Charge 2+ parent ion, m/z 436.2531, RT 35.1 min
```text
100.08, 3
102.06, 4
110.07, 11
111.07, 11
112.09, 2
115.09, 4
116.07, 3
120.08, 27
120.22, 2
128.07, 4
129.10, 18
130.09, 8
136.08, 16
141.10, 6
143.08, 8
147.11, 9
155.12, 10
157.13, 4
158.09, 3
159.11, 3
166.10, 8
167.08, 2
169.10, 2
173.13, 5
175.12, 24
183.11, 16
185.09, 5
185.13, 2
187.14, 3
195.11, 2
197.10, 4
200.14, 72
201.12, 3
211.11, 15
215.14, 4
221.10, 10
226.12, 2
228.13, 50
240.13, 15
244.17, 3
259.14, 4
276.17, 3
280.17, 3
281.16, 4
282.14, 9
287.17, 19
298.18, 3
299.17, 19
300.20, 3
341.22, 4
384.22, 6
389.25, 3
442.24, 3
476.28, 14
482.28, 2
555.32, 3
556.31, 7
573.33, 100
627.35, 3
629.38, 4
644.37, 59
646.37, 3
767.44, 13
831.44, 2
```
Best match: NLAPSITR (confidence 0.99)
PTMs: none
Formula: C37H66N12O12
Monoisotopic mass: 870.4923 Da
Bond coverage: 6 of 7
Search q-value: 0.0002
Measured neutral mass: 870.492 Da
Order not shown by the fragments: N1-L2
Fragment matches:
* 175.12 = y1
* 276.17 = y2
* 389.25 = y3
* 476.28 = y4
* 573.33 = y5
* 287.17 = y5^2
* 644.37 = y6
* 228.13 = b2
* 299.17 = b3
* 158.09 = y1-NH3
* 259.14 = y2-NH3
* 555.32 = y5-H2O
* 556.31 = y5-NH3
* 627.35 = y6-NH3
* 211.11 = b2-NH3
* 281.16 = b3-H2O
* 282.14 = b3-NH3
* 200.14 = a2
* 141.10 = internal-AP-CO
* 157.13 = internal-LA-CO
* 167.08 = internal-PS-H2O
* 169.10 = internal-AP
* 173.13 = internal-SI-CO
* 183.11 = internal-SI-H2O
* 185.09 = internal-PS
* 185.13 = internal-LA
* 187.14 = internal-IT-CO
* 201.12 = internal-SI
* 215.14 = internal-IT
* 280.17 = internal-PSI-H2O
* 298.18 = internal-PSI
* 112.09 = imm(R-NH3)

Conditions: This one is from Drosophila melanogaster. Proteolysis: trypsin. Instrument: Q Exactive (fragmentation by HCD).